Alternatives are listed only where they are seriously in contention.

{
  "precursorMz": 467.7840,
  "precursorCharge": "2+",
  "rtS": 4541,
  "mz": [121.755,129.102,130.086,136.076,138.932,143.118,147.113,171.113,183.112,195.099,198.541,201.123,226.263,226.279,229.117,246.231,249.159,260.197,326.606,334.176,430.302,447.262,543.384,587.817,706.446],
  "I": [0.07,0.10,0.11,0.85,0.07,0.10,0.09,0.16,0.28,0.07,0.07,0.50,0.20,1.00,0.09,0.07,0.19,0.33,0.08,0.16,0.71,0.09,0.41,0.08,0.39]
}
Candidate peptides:
- EVYIGLLK, probability 99%
Formula: C45H75N9O12
Calculated mass: 933.5535 Da
Intensity explained: 65%
Backbone bonds with an ion: 5 of 7
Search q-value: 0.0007
Residues whose order the peaks leave open: E1-V2, G5-L6
Matched peaks: 129.102: y1-H2O | 130.086: y1-NH3 | 136.076: Y immonium | 143.118: int IG-CO | 147.113: y1 | 171.113: int IG | 201.123: a2 | 229.117: b2 | 260.197: y2 | 334.176: int YIG | 430.302: y4 | 447.262: int YIGL | 543.384: y5 | 706.446: y6

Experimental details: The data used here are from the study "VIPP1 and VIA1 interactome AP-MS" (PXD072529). Organisms in this study: Synechocystis sp. PCC 6803 and Chlamydomonas reinhardtii. Recorded for this sample: extract: co-immunoprecipitation eluate, in-gel trypsin digest. Digest: trypsin. Fragmentation = HCD.